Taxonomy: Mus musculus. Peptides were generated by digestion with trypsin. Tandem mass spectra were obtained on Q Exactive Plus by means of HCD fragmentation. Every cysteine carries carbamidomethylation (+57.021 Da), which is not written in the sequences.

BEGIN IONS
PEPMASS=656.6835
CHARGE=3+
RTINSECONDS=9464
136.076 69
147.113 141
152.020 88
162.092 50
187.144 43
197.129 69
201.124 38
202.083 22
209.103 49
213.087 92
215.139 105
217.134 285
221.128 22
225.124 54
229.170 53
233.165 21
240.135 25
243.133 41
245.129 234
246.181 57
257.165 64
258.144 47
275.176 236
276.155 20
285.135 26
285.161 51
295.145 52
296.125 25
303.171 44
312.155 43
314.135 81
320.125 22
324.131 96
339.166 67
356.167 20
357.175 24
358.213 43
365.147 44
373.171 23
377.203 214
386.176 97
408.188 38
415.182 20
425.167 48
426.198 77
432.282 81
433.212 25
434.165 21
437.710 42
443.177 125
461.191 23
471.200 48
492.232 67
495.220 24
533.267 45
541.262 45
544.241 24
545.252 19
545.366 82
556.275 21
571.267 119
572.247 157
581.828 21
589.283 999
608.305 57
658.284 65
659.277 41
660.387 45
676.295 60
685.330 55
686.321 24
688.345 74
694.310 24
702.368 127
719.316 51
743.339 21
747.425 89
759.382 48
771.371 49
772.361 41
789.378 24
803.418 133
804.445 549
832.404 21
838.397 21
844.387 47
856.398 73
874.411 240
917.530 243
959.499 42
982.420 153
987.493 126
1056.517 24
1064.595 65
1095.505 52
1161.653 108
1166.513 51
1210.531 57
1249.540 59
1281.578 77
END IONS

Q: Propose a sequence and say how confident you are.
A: ELNSYSIPFLGSDISVVK, 99%

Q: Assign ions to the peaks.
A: imm Y 136.08; y1 147.11; a2 215.14; b2-18 225.12; int(LGS-18) 240.14; b2 243.13; y2 246.18; int(LGS) 258.14; b3-18 339.17; b3 357.18; int(IPF) 358.21; int(NSY) 365.15; int(LGSD) 373.17; b4-18 426.20; y4 432.28; y5 545.37; y6 660.39; b6-18 676.30; b6 694.31; y7 747.43; b7-18 789.38; y8 804.45; y9 917.53; y10 1064.60; y11 1161.65

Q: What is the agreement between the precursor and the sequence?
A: Computed m/z 656.6823, giving +1.8 ppm error.

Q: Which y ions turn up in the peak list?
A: y1, y2, y4, y5, y6, y7, y8, y9, y10 and y11.